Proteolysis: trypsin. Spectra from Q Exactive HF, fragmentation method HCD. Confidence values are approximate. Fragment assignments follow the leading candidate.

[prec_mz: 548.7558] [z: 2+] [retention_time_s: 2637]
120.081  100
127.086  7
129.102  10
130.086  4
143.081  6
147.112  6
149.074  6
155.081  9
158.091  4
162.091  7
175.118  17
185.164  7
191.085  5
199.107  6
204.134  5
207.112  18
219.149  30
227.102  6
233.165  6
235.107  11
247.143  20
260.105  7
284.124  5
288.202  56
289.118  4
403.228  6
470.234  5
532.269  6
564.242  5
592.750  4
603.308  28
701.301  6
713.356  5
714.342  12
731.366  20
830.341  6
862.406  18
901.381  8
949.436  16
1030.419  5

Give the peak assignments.
- F immonium, 120.081
- y1-NH3, 158.091
- y1, 175.118
- a2, 207.112
- b2, 235.107
- internal MQ, 260.105
- y2, 288.202
- y3, 403.228
- y4, 532.269
- y5, 603.308
- y6-H2O, 713.356
- y6-NH3, 714.342
- y6, 731.366
- y7, 862.406
- y8, 949.436

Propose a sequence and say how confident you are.
FSMQAEDLR
Certainty: 0.99

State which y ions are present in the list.
y1, y2, y3, y4, y5, y6, y7 and y8.

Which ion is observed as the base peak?
Identity of m/z 120.081: F immonium - the immonium ion of phenylalanine.

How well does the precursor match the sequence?
theoretical_mz=548.7582; error=-4.4 ppm.

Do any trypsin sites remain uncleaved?
Zero.